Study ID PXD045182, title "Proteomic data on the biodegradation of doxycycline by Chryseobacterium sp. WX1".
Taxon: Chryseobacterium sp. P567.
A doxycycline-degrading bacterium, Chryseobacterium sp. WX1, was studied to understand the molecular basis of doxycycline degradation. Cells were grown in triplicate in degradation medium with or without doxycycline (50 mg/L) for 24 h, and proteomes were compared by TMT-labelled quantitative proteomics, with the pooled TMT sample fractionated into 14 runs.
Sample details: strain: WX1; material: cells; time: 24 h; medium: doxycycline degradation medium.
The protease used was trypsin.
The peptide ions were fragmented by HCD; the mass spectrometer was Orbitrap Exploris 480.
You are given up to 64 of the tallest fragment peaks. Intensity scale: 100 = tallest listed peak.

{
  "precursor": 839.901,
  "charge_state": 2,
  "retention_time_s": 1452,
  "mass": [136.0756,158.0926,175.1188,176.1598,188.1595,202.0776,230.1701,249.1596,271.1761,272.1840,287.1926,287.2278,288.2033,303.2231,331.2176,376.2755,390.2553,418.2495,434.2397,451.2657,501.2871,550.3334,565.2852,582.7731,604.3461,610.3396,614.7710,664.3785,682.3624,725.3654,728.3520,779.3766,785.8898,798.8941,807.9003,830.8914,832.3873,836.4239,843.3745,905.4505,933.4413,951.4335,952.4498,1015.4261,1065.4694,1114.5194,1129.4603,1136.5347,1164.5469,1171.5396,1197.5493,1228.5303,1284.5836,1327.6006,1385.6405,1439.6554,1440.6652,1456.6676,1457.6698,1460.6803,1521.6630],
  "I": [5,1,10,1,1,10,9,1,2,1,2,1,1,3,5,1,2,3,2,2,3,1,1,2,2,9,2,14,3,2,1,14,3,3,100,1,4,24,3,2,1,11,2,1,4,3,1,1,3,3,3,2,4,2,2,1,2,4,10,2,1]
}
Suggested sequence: [TMT6plex]-TSM[Oxidation]YN[Deamidated]GDNVYLR
Confidence: 99%
Mods: a TMT 6/10/11-plex tag on the N-terminus, oxidation on M3 and deamidation on N5; Share of listed intensity explained: 72%; Bonds covered: 10 of 11
Assigned peaks:
y1: 175.12
y2: 288.20
y3: 451.27
y4: 550.33
y5: 664.38
y7: 836.42
y9: 1114.52
b1: 331.22
b2: 418.25
b3: 565.29
b4: 728.35
b5: 843.37
b7: 1015.43
b8: 1129.46
b9: 1228.53
y1-NH3: 158.09
y2-NH3: 271.18
y3-NH3: 434.24
y8-H2O: 933.44
y10-CH4SO: 1197.55
y11-CH4SO: 1284.58
b3-CH4SO: 501.29
b5-CH4SO: 779.38
b8-CH4SO: 1065.47
b10-CH4SO: 1327.60
a1: 303.22
a2: 390.26
precursor-CH4SO(2+): 807.90
precursor-H2O(2+): 830.89
Y immonium: 136.08
whole tag: 230.17